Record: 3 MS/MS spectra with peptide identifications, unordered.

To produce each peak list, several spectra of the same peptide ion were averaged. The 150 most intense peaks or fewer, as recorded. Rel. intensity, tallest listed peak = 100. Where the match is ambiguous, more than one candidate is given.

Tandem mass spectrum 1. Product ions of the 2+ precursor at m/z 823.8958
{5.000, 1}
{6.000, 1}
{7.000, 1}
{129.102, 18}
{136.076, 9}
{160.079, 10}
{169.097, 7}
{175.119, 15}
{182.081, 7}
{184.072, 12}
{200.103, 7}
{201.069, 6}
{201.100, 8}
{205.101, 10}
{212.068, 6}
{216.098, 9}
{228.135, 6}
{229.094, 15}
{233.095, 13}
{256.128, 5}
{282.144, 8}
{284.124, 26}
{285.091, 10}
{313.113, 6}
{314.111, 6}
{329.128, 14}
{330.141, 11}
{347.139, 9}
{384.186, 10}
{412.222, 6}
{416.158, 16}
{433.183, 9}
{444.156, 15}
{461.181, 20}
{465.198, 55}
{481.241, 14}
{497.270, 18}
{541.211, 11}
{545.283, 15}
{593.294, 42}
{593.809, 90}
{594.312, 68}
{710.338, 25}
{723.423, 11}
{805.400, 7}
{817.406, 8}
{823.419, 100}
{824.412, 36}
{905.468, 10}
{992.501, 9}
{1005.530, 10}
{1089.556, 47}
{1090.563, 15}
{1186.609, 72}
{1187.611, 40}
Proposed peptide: MTNNPPSAQIKPGEY (very strong)
Modifications: none
Marked peaks: y11++ (593.809); y11+ (1186.609); y11++ M+1 (594.312); y4+ (465.198); y10+ (1089.556); y5+ (593.294); y11+ M+1 (1187.611); int(PGE) (284.124); b4+ (461.181); int(PSAQI) (497.270); y10+ M+1 (1090.563); y10++ (545.283); b4-NH3+ (444.156); int(NN) (229.094); b3-H2O+ (329.128); int(PPSAQ) (481.241); b2+ (233.095); int(TNN) (330.141); b5-NH3+ (541.211); int(PSAQ) (384.186); a2+ (205.101); y8+ (905.468); int(TN) (216.098); imm. Y (136.076); a4+ (433.183); y9+ (992.501); b3+ (347.139); y7-NH3+ (817.406); int(PPS) (282.144); int(NN-CO) (201.100); int(AQ) (200.103); y1+ (182.081); int(KPGE) (412.222); int(PSA) (256.128)

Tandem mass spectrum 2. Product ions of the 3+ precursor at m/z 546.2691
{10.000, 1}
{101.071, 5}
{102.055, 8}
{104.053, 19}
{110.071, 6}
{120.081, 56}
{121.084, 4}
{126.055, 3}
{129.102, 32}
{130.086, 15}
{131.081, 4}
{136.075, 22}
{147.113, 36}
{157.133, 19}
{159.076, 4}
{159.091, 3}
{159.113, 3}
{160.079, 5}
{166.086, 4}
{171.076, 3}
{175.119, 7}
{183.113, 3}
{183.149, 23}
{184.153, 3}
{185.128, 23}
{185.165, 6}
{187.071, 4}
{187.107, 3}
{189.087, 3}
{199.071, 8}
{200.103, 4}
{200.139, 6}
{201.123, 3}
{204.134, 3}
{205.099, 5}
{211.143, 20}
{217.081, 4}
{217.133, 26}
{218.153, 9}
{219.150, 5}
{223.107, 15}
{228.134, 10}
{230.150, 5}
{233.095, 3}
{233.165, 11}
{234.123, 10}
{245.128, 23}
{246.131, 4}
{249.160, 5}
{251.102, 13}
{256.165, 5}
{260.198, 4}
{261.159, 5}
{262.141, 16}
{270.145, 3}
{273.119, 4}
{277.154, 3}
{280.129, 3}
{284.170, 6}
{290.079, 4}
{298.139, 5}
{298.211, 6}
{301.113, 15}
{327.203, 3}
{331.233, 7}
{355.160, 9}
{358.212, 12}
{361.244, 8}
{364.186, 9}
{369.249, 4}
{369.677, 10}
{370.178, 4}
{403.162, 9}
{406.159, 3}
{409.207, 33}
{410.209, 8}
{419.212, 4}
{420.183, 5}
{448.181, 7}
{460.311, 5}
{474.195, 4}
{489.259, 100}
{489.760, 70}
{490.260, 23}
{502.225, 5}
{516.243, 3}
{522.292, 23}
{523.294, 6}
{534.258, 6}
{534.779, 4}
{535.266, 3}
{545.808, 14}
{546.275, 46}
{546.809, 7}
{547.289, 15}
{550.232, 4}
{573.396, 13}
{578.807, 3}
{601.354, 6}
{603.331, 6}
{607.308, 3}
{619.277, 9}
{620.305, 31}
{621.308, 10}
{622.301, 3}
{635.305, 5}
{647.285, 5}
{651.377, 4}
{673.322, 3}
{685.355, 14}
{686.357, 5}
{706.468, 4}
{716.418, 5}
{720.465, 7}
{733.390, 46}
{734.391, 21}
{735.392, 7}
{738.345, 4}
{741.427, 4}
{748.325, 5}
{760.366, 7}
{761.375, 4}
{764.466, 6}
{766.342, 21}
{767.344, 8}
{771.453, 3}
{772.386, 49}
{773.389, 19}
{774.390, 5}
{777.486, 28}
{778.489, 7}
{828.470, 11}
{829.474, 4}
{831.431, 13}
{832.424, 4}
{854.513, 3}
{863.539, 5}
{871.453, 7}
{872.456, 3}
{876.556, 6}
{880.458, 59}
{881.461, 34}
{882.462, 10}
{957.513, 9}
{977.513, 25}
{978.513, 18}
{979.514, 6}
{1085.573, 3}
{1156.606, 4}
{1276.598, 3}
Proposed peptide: MTKEEFVSYIFDK (very strong)
Modifications: none
Marked peaks: imm. F (120.081); y6+ (772.386); p+++ (546.275); y1+ (147.113); y3+ (409.207); y1-H2O+ (129.102); y4+ (522.292); imm. Y (136.075); b6+ (766.342); y6+ M+1 (773.389); imm. M (104.053); y2+ (262.141); y1-NH3+ (130.086); y5+ (685.355); int(SYI) (364.186); b5+ (619.277); imm. E (102.055); y3+ M+1 (410.209); b6+ M+1 (767.344); y7+ (871.453); y4+ M+1 (523.294); int(KEEF) (534.258); a2+ (205.099); y5+ M+1 (686.357); b6-H2O+ (748.325); y6+ M+2 (774.390); imm. F M+1 (121.084); a6+ (738.345); y7+ M+1 (872.456); int(KEEF) M+1 (535.266); int(EEF) (406.159); b2+ (233.095); y10+ (1276.598)

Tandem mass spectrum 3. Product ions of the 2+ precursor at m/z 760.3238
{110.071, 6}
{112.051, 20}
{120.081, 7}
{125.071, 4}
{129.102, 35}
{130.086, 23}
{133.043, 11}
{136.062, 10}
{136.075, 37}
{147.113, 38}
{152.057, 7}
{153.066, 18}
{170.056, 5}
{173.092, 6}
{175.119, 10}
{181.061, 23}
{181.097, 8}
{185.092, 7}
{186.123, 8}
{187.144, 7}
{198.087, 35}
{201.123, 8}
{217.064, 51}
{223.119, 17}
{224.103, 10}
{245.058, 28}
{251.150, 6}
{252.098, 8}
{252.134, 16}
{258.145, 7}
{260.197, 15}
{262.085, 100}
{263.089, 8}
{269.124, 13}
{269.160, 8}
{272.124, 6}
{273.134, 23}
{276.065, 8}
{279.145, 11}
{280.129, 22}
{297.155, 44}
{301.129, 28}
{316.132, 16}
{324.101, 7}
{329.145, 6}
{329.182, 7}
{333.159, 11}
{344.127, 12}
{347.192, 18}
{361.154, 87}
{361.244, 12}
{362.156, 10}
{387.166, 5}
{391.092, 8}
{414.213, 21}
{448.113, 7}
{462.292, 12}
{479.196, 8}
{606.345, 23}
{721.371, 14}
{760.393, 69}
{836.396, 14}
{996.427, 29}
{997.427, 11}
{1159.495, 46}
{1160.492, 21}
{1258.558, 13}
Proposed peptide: M[Oxidation]NVYC[Carbamidomethyl]DDGSTTIK (very strong)
Modifications: oxidation on M1 and carbamidomethylation on C5
Marked peaks: b2+ (262.085); b3+ (361.154); y10+ (1159.495); b3-CH4SO+ (297.155); y1+ (147.113); imm. Y (136.075); b2-CH4SO+ (198.087); y1-H2O+ (129.102); y9+ (996.427); b2-NH3+ (245.058); y6+ (606.345); y1-NH3+ (130.086); y10+ M+1 (1160.492); y2+ (260.197); y8+ (836.396); y7+ (721.371); y11+ (1258.558); y3+ (361.244); y4+ (462.292); b3-NH3+ (344.127); imm. C(cam) (133.043); a3+ (333.159); y9+ M+1 (997.427); b3+ M+1 (362.156); int(C[Carbamidomethyl]DD) (391.092); b2+ M+1 (263.089); int(C[Carbamidomethyl]D) (276.065); int(YC[Carbamidomethyl]) (324.101); int(C[Carbamidomethyl]DDG) (448.113)

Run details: Sample from Escherichia coli. Fragmentation method: HCD.